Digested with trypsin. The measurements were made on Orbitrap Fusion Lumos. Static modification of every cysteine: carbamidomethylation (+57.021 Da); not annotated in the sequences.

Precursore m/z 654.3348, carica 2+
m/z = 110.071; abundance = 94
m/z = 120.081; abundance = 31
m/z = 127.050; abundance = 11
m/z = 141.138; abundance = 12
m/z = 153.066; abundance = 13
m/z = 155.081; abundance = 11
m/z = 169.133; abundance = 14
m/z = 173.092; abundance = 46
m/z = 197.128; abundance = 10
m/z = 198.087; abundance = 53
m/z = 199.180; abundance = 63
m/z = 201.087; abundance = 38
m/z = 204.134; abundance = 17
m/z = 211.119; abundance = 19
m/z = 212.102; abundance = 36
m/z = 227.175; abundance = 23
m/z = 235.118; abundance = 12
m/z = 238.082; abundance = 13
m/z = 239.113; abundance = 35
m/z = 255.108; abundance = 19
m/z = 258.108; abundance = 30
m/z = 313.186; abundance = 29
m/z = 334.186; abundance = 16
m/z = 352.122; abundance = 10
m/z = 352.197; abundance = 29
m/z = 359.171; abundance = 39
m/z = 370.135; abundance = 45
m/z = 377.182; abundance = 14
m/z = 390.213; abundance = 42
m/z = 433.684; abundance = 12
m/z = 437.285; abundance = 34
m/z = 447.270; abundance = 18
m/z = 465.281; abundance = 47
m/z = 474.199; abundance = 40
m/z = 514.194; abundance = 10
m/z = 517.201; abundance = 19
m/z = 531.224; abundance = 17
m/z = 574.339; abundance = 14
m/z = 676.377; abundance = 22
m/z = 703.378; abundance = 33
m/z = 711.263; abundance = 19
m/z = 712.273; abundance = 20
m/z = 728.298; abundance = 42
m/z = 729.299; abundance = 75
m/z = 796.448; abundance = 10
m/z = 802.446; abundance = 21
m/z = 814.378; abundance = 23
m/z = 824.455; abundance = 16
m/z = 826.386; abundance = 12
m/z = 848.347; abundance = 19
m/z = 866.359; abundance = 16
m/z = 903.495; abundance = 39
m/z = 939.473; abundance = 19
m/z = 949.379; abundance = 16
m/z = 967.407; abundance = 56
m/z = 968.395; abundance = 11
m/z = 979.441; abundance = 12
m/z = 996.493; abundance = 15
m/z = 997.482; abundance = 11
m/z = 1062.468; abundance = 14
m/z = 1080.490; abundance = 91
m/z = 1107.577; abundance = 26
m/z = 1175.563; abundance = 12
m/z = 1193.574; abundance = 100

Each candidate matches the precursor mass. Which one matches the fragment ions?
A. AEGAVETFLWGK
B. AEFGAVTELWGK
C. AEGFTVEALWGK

C, peptide AEGFTVEALWGK.

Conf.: 99%
Ions assigned: y2 = 204.134, y3 = 390.213, y5 = 574.339, y6 = 703.378, y6^2 = 352.197, y7 = 802.446, y8 = 903.495, y10 = 1107.577, b2 = 201.087, b3 = 258.108, a2 = 173.092, Imm-F = 120.081